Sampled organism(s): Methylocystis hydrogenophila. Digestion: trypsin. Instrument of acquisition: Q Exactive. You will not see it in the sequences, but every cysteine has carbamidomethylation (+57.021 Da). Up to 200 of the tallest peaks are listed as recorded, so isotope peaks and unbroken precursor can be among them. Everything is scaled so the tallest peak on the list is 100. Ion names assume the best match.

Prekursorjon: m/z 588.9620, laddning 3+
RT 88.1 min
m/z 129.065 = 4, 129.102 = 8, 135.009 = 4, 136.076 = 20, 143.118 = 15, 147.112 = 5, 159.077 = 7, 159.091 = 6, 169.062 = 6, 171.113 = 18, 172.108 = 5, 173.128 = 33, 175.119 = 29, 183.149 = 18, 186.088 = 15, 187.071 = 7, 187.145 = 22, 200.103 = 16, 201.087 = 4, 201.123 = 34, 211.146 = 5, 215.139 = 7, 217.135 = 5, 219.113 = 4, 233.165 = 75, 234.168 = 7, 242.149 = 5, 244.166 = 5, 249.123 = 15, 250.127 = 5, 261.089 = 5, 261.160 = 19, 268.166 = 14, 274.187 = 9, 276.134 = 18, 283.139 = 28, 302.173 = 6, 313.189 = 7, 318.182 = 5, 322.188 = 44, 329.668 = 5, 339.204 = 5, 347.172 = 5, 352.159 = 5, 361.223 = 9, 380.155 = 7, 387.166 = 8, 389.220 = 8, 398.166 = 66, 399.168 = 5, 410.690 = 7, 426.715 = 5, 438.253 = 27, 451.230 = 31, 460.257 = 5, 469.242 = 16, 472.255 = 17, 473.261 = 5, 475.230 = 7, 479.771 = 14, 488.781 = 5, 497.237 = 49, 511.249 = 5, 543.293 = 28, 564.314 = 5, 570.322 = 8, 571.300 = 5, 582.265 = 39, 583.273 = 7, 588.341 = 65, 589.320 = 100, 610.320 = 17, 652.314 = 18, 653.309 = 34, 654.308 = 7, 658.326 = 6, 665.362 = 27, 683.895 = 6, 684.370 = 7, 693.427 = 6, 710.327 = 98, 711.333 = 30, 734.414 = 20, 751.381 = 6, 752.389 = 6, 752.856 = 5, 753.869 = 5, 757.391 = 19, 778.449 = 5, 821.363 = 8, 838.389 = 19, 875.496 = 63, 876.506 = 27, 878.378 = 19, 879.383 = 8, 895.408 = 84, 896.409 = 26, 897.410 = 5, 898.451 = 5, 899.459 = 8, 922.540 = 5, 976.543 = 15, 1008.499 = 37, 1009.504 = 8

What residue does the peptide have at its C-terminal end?
It is arginine (R).

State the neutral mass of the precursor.
1763.864 Da, which is the difference m/z − 1.00728 multiplied by 3.

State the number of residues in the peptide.
16 residues long.

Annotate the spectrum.
175.119	y1+
322.188	y2+
451.230	y3+
582.265	y4+
653.309	y5+
710.327	y6+
838.389	y7+
895.408	y8+
1008.499	y9+
752.856	y14++
261.160	b2+
543.293	b5+
658.326	b6+
757.391	b7+
821.363	y7-NH3+
410.690	y7-H2O++
878.378	y8-NH3+
233.165	a2+
129.065	internal GA
143.118	internal LG-CO
171.113	internal LG
183.149	internal LP-CO
186.088	internal GQ
211.146	internal LP
261.089	internal ME
268.166	internal LPG
283.139	internal PGQ
398.166	internal PGQD
497.237	internal PGQDV
610.320	internal PGQDVL
234.168	a2+ isotope
399.168	internal PGQD isotope
583.273	y4+ isotope
654.308	y5+ isotope
711.333	y6+ isotope
879.383	y8-NH3+ isotope
896.409	y8+ isotope
897.410	y8+ 2nd isotope
1009.504	y9+ isotope

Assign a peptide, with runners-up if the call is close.
FLPGQDVLGQGAMEFR (prob. 0.99)

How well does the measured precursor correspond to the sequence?
The expected m/z is 588.9628, making the error -1.3 ppm.

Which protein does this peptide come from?
NifU family protein (EHO51_04705, A0A3G8M295, Methylocystis rosea), residues 16 to 31; number of other genes with the same peptide: 1.

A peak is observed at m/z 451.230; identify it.
mz=451.230; ion=y3+; description=the last 3 residues (EFR), charge 1+

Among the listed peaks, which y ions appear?
y1, y2, y3, y4, y5, y6, y7, y8, y9 and y14.